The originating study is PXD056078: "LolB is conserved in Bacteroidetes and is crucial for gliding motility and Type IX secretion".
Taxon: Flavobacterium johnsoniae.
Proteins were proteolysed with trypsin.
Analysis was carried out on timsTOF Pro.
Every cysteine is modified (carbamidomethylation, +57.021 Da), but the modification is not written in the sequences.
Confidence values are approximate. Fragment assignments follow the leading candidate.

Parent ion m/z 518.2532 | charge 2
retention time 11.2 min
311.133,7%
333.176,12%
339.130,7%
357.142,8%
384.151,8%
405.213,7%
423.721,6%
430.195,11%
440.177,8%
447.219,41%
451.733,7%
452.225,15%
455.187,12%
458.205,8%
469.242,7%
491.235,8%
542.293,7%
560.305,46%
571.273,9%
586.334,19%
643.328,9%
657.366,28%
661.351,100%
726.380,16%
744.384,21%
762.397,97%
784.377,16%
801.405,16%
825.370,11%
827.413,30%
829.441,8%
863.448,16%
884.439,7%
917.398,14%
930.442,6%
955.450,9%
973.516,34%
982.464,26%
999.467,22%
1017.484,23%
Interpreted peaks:
| m/z | ion |
|---|---|
| 333.18 | y3 |
| 357.14 | b4-H2O |
| 430.20 | y4-NH3 |
| 447.22 | y4 |
| 451.73 | y9-H2O²⁺ |
| 452.23 | y9-NH3²⁺ |
| 542.29 | y5-H2O |
| 560.31 | y5 |
| 571.27 | b6-H2O |
| 661.35 | y6 |
| 744.38 | y7-H2O |
| 762.40 | y7 |
| 863.45 | y8 |
Ranking:
- DGTTTLNGEK (firm)
Chemical formula: C41H70N12O19; Explained intensity: 51%; Backbone bonds with an ion: 6 of 9; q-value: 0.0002; Protein's organism: Flavobacterium johnsoniae; Residues the ladder does not order: D1-G2, G8-K10